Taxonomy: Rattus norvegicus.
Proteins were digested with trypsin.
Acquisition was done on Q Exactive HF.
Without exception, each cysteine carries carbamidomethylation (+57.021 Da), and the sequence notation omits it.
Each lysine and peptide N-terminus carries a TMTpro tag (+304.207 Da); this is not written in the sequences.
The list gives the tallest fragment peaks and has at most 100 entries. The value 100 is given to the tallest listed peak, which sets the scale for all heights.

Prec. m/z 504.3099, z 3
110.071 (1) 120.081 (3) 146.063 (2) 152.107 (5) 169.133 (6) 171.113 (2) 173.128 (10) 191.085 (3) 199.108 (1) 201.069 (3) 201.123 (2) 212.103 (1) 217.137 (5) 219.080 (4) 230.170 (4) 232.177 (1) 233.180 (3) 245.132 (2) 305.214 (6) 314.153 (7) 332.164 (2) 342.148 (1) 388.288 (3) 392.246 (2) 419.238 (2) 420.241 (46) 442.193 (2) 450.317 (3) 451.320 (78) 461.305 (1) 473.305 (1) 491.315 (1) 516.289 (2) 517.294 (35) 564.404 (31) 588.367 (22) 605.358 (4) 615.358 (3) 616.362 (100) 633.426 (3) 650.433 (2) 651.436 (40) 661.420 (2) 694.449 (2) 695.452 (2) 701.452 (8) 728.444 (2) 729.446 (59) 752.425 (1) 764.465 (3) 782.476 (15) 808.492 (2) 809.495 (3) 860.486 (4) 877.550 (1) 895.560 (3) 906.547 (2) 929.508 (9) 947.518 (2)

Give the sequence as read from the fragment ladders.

The precursor is at m/z 504.3099, its charge is 3+, and its neutral mass is 1509.908 Da.

y series, reading in from the C-terminus, initial value water plus a proton (19.018):
y1 451.320: +432.302 = K(+304.21)
y2 564.404: +113.084 = L/I
y3 651.436: +87.032 = S
y4 782.476: +131.040 = M
y5 895.560: +113.084 = L/I
Last y -> MH+ (whole peptide): 615.36 = a stretch that the mass alone does not identify

The b series goes from the N-terminus, and its starting value is a proton (1.007):
b1 420.241: +419.234 = D with the terminal +304.21
b2 517.294: +97.053 = P
b3 616.362: +99.068 = V
b4 729.446: +113.084 = L/I
b5 860.486: +131.040 = M
b6 947.518: +87.032 = S
The gap from the last b ion to the whole peptide (MH+, less water) is 545.39, which corresponds to a gap that fits K(+304.21) + L/I (order open)

Calculated mass 1509.909 Da; matched peptide DPVLMSLK. The masses do not tell L from I, so that choice is not read from the ladders.

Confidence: near certain
Ions assigned: 451.32 is y1; 564.40 is y2; 651.44 is y3; 782.48 is y4; 895.56 is y5; 420.24 is b1; 517.29 is b2; 616.36 is b3; 729.45 is b4; 860.49 is b5; 947.52 is b6; 633.43 is y3-H2O; 764.47 is y4-H2O; 877.55 is y5-H2O; 929.51 is b6-H2O; 392.25 is a1; 588.37 is a3; 701.45 is a4; 173.13 is int. SL-CO; 191.09 is int. MS-CO; 201.07 is int. MS-H2O; 201.12 is int. SL; 217.14 is int. LM-CO; 219.08 is int. MS; 245.13 is int. LM; 314.15 is int. LMS-H2O; 332.16 is int. LMS; 305.21 is tag ion